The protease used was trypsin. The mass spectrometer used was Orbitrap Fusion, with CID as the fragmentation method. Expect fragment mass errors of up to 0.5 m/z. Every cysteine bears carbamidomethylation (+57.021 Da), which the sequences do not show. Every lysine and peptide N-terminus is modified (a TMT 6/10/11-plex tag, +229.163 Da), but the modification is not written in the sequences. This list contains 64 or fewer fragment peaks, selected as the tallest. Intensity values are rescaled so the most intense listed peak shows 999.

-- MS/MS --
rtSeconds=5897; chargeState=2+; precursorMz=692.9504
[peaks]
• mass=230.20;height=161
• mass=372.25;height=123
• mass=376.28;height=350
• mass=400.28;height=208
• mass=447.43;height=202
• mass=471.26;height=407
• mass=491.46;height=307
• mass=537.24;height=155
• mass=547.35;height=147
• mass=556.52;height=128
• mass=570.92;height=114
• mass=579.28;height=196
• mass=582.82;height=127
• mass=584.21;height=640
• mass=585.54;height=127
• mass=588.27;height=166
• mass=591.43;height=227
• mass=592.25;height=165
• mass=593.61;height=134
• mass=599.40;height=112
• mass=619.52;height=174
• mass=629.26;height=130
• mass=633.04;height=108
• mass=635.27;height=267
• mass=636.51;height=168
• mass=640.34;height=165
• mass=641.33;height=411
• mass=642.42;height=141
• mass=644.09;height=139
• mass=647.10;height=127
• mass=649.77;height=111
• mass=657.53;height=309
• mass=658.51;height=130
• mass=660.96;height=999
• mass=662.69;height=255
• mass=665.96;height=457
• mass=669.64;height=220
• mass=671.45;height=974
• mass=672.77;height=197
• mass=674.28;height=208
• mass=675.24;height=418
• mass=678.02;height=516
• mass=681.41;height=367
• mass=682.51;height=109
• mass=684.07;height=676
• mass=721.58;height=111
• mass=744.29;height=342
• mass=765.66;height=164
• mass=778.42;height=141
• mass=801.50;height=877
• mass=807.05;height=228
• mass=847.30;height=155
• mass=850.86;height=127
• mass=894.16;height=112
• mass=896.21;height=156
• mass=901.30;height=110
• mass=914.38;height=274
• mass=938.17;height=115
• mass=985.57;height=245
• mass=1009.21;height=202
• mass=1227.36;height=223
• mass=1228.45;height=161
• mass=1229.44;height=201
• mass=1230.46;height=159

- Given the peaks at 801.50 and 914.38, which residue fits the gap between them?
  The residue matching the gap of 112.88 is leucine or isoleucine (L/I), residue mass 113.08.

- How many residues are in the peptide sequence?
  10 residues in total.

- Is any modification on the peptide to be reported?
  The answer is no.

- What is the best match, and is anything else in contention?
  GLALGPSLAK [0.99]

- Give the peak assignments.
  372.25 a2
376.28 y1
400.28 b2
447.43 y2
471.26 b3
584.21 b4
641.33 b5
642.42 b5 isotope
684.07 p-H2O(2+)
744.29 y5
801.50 y6
914.38 y7
985.57 y8

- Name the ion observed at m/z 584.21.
  The ion at m/z 584.21 is b4, corresponding to the first 4 residues (GLAL), charge 1+.

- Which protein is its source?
  Zinc finger protein 408 (ZNF408, Q9H9D4), residues 60 to 69.